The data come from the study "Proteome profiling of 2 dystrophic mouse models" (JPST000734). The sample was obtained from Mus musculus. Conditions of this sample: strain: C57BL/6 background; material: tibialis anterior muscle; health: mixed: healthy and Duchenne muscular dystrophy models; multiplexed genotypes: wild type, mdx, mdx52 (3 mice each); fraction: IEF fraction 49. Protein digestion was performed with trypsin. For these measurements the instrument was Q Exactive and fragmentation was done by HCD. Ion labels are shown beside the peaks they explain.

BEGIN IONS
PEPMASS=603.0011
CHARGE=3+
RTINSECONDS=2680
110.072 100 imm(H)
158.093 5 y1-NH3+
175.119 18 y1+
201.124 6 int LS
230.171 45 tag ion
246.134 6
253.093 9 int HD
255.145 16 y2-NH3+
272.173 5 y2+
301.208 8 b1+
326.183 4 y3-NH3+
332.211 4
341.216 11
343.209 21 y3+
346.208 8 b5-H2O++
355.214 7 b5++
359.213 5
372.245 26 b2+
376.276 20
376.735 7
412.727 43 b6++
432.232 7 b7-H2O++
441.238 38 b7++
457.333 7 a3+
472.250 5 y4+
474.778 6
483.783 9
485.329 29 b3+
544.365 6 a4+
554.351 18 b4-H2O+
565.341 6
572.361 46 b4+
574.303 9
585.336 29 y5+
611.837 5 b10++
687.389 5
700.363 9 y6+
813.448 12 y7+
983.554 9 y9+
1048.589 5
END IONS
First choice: (+229.16)-AALSHDGILN(+0.98)LEAPR
Estimated confidence: high, 99%
PTMs: a TMT 6/10/11-plex tag on the N-terminus and deamidation on N10
Calculated mass: 1805.9839 Da
Precursor mass error: -1.3 ppm
Matched intensity: 85%
Protein: Heat shock protein beta-2 (Hspb2, Q99PR8)
Protein positions: 134-148
Taxon: Mus musculus
Observed mass: 1805.981 Da
Stretches of unproven order: none